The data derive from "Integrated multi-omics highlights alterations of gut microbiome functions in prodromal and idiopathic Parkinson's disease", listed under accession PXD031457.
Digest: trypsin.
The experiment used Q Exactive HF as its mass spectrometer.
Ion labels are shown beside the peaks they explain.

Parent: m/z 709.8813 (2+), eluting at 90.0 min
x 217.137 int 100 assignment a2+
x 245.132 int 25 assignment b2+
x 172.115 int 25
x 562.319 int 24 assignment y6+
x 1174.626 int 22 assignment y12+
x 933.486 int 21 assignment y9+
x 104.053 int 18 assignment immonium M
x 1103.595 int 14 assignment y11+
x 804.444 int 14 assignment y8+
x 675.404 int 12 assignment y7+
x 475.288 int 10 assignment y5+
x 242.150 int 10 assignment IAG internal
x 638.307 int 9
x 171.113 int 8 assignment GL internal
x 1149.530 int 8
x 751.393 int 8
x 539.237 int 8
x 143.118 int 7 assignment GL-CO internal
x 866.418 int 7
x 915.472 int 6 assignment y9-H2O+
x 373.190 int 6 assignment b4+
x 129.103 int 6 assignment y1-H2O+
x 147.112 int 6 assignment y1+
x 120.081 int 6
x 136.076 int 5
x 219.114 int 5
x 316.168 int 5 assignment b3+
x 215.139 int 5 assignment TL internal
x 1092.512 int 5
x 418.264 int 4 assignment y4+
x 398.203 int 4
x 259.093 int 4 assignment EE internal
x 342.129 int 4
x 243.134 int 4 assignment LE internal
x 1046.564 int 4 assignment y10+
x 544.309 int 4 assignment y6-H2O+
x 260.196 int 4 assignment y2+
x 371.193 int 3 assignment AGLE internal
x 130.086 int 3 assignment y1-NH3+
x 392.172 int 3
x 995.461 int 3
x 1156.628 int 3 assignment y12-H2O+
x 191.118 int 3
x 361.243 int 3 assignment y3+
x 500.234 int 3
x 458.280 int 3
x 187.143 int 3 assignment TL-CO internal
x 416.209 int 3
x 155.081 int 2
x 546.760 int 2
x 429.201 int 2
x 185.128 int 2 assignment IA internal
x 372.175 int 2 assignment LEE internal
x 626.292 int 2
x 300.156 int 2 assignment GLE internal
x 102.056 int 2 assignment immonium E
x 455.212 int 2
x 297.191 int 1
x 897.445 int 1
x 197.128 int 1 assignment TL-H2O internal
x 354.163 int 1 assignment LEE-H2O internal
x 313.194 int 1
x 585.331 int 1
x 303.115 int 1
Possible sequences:
1) MIAGLEEISGGTLK	99%
Modified residues: none; Chemical formula: C61H107N15O21S; Bonds covered: 12 of 13; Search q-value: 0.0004; Precursor neutral mass: 1417.748 Da